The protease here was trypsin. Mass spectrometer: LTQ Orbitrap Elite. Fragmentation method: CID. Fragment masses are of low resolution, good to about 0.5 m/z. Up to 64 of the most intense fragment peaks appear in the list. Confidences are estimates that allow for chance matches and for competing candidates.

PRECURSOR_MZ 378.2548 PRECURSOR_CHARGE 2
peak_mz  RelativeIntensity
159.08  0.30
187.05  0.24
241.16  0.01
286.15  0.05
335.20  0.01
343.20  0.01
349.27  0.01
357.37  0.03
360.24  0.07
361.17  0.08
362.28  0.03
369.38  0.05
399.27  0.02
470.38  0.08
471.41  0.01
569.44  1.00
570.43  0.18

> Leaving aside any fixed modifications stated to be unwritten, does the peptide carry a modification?
No, none to report.

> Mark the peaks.
m/z 569.44: y5
m/z 159.08: a2
m/z 187.05: b2
m/z 570.43: y5 iso1
m/z 470.38: y4
m/z 286.15: b3
m/z 369.38: parent-18^2+
m/z 357.37: y3
m/z 399.27: b4
m/z 471.41: y4 iso1

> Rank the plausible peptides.
SVVIPIK
Probability correct: 99%